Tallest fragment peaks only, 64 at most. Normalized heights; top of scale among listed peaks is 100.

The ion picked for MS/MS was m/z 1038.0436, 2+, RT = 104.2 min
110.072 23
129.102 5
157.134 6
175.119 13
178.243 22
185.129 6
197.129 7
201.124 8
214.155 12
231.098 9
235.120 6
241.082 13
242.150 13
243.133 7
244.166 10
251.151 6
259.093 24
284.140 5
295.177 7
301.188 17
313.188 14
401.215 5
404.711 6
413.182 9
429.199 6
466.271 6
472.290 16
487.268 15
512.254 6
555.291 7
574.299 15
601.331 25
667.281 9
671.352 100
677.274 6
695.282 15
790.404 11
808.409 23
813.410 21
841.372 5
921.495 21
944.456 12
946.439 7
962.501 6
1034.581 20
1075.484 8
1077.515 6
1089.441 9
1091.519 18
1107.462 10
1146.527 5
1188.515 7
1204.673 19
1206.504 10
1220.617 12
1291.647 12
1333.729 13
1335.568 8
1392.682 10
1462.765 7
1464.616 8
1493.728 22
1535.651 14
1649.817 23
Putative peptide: QIAIGVTTSLFMPDEPLSR
Confidence: near certain, 99%
PTMs: none
Elemental formula: C92H151N23O29S
Theoretical neutral mass: 2074.0769 Da
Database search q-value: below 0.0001
Protein's organism: Moorella thermoacetica
Precursor neutral mass: 2074.073 Da
Interpreted peaks:
175.119,y1
214.155,a2
242.150,b2
295.177,b3-H2O
313.188,b3
466.271,b5-NH3
472.290,y4
601.331,y5
813.410,y7
944.456,y8
1091.519,y9
1291.647,y11
1392.682,y12
1493.728,y13
1649.817,y15
Likely also present: EEMPAHPWEVEEALEEGIILHPSWGPK, charge 3, m/z 1037.50; its peaks: y2 244.166, b2 259.093, y3 301.188, y4 487.268, y5 574.299, y6 671.352, b6 695.282, y7 808.409, y8 921.495, y9 1034.581, b9 1107.462, y12 1333.729, b11 1335.568, y13 1462.765, b12 1464.616, b13 1535.651

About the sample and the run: The sample derives from Moorella thermoacetica ATCC 39073. Proteomics of the Moorella thermoacetica-CdS photosynthetic biohybrid system, aiming to clarify electron transport, CO2 fixation and energy production. Conditions of this sample: strain: ATCC 39073. enzyme=trypsin. Fragment spectra were generated by HCD and measured on Orbitrap Fusion Lumos.